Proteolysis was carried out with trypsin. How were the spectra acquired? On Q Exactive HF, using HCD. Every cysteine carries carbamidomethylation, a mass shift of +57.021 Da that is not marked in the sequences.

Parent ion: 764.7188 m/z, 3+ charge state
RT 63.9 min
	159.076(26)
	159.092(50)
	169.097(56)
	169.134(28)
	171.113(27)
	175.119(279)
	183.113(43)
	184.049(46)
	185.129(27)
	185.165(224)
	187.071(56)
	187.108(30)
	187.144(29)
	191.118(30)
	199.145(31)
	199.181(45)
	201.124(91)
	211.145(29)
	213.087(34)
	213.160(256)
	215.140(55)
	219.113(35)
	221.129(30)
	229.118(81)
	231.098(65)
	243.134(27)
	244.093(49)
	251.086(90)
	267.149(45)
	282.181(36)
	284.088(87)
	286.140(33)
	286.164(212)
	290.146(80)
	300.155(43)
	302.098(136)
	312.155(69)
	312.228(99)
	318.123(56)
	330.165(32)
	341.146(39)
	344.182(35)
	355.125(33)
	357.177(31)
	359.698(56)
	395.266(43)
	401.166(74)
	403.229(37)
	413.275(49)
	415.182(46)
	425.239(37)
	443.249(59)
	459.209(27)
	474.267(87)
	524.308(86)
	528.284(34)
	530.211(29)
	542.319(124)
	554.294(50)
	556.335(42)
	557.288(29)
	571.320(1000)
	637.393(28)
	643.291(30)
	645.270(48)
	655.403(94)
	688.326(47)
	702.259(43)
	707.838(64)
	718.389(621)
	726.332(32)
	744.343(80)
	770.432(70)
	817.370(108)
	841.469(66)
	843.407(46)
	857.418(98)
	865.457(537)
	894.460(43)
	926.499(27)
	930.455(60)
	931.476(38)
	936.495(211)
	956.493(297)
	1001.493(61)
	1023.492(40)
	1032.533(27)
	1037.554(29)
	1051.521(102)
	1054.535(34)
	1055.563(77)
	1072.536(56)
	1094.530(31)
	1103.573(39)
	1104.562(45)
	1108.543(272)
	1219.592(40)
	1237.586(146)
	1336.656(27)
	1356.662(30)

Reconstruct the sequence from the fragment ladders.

The precursor m/z of 764.7188 at charge 3+ translates to a neutral mass of 2291.135 Da.

y ions: C-terminus first, starting mass water plus a proton (19.018):
y1 175.119: +156.101 = R
y2 290.146: +115.027 = D
y3 403.229: +113.083 = L/I
y4 474.267: +71.038 = A
y5 571.320: +97.053 = P
y6 718.389: +147.069 = F
y7 865.457: +147.068 = F
y8 936.495: +71.038 = A
y9 1051.521: +115.026 = D
y10 1108.543: +57.022 = G
y11 1237.586: +129.043 = E
y12 1336.656: +99.070 = V
Subtracting the last y ion from MH+: 955.49 = a gap of unknown composition

The b series goes from the N-terminus, and its starting value is a proton (1.007):
b2 213.160: +212.153 = tentatively L/I + V, order unknown
b3 312.228: +99.068 = V
b4 413.275: +101.047 = T
b5 542.319: +129.044 = E
b6 655.403: +113.084 = L/I
b7 770.432: +115.029 = D
b8 841.469: +71.037 = A
b9 956.493: +115.024 = D
b10 1055.563: +99.070 = V
b ion 1356.662: +301.099 = tentatively D + W, order unknown

Putting the steps together: [212.153]VTELDADVEGDAFFPALDR. This is not a full sequence. Each L may be isoleucine.

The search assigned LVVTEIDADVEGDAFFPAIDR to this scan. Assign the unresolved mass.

LV accounts for the 212.153 gap (calc. 212.152).
Whole peptide: calculated 2291.132 Da, measured 2291.135.

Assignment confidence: 99%
Explained peaks: 571.320 -> y5 | 718.389 -> y6 | 865.457 -> y7 | 956.493 -> b9 | 175.119 -> y1 | 1108.543 -> y10 | 213.160 -> b2 | 185.165 -> a2 | 286.164 -> y5(2+) | 936.495 -> y8 | 1237.586 -> y11 | 302.098 -> int DAD | 542.319 -> b5 | 1051.521 -> y9 | 312.228 -> b3 | 655.403 -> b6 | 201.124 -> int VT | 474.267 -> y4 | 524.308 -> b5-H2O | 229.118 -> int ID | 290.146 -> y2 | 1055.563 -> b10 | 401.166 -> int DADV | 770.432 -> b7 | 312.155 -> int VTE-H2O | 841.469 -> b8 | 231.098 -> int TE | 443.249 -> int VTEI | 359.698 -> y6(2+) | 187.071 -> int DA | 169.097 -> int PA | 215.140 -> int EI-CO | 554.294 -> y5-NH3 | 244.093 -> int GDA | 413.275 -> b4 | 415.182 -> int IDAD | 300.155 -> int IDA | 395.266 -> b4-H2O | 183.113 -> int VT-H2O | 403.229 -> y3 | 282.181 -> int PAI | 344.182 -> int TEI | 219.113 -> int AF | 213.087 -> int TE-H2O | 286.140 -> int ADV | 330.165 -> int VTE | 199.145 -> int VV | 191.118 -> int AF-CO | 1356.662 -> b13 | 1037.554 -> b10-H2O | 637.393 -> b6-H2O | 243.134 -> int EI | 1336.656 -> y12 | 459.209 -> int TEID | 185.129 -> int AI | 159.076 -> int DA-CO